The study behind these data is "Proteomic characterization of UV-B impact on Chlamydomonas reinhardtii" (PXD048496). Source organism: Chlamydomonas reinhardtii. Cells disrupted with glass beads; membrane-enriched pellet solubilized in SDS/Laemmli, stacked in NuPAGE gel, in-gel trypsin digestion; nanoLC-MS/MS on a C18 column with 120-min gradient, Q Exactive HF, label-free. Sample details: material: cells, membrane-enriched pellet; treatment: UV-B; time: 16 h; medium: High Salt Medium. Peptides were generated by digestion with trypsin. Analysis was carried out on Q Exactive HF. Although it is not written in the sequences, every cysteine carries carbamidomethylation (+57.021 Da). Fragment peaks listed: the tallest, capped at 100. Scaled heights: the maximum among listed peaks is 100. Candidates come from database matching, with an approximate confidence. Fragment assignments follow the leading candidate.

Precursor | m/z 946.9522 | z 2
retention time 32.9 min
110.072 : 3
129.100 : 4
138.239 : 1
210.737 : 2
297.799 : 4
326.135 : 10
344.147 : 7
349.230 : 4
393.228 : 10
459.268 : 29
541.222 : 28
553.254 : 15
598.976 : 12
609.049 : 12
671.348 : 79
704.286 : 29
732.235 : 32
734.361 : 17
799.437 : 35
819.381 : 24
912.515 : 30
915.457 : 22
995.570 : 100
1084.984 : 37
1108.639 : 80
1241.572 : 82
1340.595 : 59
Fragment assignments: 734.361 y7, 1241.572 y12, 819.381 y15++ +HCV, 393.228 b4, 553.254 b5 +C, 129.100 a2, 110.072 imm(H)
Putative peptide: GVVHCVGGYMVGVGVSCR
Match probability: 90%
Close rivals: none found
Cleavages seen: 5 of 17 | Source protein: Acetyl-coenzyme A synthetase (CHLRE_07g353450v5, A8JFR9) | Position in protein: 290-307 | Organism: Chlamydomonas reinhardtii | Residues whose order the peaks leave open: G1-V3, G7-V11, G12-R18